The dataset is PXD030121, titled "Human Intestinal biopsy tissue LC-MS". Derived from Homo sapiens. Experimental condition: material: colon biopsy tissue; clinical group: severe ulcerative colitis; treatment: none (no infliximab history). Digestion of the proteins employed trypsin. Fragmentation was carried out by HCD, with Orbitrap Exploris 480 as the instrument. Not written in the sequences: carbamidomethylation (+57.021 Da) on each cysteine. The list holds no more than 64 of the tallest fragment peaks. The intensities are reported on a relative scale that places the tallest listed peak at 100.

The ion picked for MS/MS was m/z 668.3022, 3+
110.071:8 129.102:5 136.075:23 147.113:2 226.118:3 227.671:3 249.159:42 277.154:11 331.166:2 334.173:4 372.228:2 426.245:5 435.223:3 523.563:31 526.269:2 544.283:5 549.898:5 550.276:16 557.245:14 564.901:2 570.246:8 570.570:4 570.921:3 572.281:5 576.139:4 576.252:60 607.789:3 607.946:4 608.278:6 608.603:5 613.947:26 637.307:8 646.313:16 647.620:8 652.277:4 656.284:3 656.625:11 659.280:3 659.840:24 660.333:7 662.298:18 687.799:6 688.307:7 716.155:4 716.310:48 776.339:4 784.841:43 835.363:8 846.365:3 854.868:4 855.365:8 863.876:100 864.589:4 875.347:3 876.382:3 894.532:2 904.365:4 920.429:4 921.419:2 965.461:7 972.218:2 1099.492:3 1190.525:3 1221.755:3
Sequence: YIGTHGCDTNAACRPGPR (confidence 99%)
Modifications: only the fixed ones
Molecular formula: C81H127N29O27S2
Theoretical neutral mass: 2001.8898 Da
Mass error: -2.5 ppm
Cleavages seen: 9 of 17
Species: Homo sapiens
Specificity: one end was not made by the enzyme
Order taken from the database: T9-R14, P15-R18
Interpreted peaks: 110.071 imm(H) | 136.075 imm(Y) | 249.159 a2 | 277.154 b2 | 334.173 b3 | 426.245 y4 | 435.223 b4 | 544.283 a5 | 550.276 y10++ | 557.245 y15+++ | 572.281 b5 | 576.252 y16+++ | 607.789 y11++ | 613.947 y17+++ | 662.298 precursor-H2O+++ | 687.799 y12++ | 716.310 y13++ | 776.339 y14-NH3++ | 784.841 y14++ | 835.363 y15++ | 854.868 y16-H2O++ | 855.365 y16-NH3++ | 863.876 y16++ | 904.365 b8 | 920.429 y17++